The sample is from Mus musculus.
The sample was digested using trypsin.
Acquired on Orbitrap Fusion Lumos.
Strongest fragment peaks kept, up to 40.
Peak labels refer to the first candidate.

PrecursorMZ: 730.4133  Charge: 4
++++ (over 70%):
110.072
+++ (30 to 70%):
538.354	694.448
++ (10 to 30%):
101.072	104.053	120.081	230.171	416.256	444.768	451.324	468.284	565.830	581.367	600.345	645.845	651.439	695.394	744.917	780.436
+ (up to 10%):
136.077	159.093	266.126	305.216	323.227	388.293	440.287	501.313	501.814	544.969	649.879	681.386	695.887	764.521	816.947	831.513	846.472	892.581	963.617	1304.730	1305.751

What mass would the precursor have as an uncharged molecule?
Mass (neutral) 2917.624 Da, computed as (m/z − 1.00728) × 4.

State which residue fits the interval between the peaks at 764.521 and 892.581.
Delta = 128.060; match: glutamine (Q) (residue mass 128.059).

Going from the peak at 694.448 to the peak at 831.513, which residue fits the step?
Gap of 137.065 observed, consistent with residue mass 137.059 for histidine (H).

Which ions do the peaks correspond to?
imm(H) (110.072), b_3 (694.448), y_2 (538.354), b_5^2 (444.768), b_2 (581.367), b_8^2 (645.845), b_11^2 (780.436), y_1 (451.324), b_10^2 (744.917), y_3 (651.439), b_7^2 (565.830), b_4^2 (416.256), b_1 (468.284), imm(M) (104.053), imm(Q) (101.072), y_4 (764.521), cleaved tag (305.216), y_6 (963.617), imm(Y) (136.077), b_6^2 M+1 (501.814), a_1 (440.287), int(HQ) (266.126), b_6^2 (501.313), y_5 (892.581), b_4 (831.513)

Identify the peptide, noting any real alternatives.
  [TMTpro]-YLLHGLEC[Carbamidomethyl]VVAMHQAQLISK[TMTpro], probability 99%

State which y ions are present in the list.
y1, y2, y3, y4, y5 and y6.

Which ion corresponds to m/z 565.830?
m/z 565.830 is identified as b_7^2, representing the first 7 residues (YLLHGLE), charge 2+.

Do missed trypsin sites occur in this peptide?
It has none.

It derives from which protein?
Eukaryotic translation initiation factor 5 (Eif5, P59325), residues 311 to 330.